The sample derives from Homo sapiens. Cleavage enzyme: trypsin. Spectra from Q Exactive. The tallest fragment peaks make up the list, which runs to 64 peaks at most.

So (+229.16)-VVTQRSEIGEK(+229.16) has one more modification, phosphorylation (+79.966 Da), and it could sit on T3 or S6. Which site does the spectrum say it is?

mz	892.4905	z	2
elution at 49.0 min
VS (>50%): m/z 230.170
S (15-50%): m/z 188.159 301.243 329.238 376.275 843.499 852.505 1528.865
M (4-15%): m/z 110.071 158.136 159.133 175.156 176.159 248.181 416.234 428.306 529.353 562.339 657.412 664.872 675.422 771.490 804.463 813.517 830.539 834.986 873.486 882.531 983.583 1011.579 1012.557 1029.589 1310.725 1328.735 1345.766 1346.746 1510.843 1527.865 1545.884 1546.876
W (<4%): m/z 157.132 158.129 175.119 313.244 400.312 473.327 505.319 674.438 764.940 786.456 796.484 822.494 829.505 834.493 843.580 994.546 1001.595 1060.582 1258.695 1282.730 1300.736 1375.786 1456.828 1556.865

The site is S6, and the peptide is written (+229.16)-VVTQRS(+79.97)EIGEK(+229.16). With the modification on S6 there is a fit to b3 at 529.353 and b5 at 813.517; with it on T3 there is not.

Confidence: near certain
Marked peaks:
230.170  intact tag
843.499  prec-H3PO4²⁺
329.238  b1
376.275  y1
301.243  a1
428.306  b2
562.339  y3
675.422  y4
873.486  y6-H3PO4
813.517  b5
657.412  b4
529.353  b3
804.463  y5
1310.725  b10-H3PO4
882.531  b6-H3PO4
1011.579  b7-H3PO4
1029.589  y7-H3PO4
400.312  a2
505.319  y2
786.456  y5-H2O
1258.695  y9-H3PO4
796.484  b5-NH3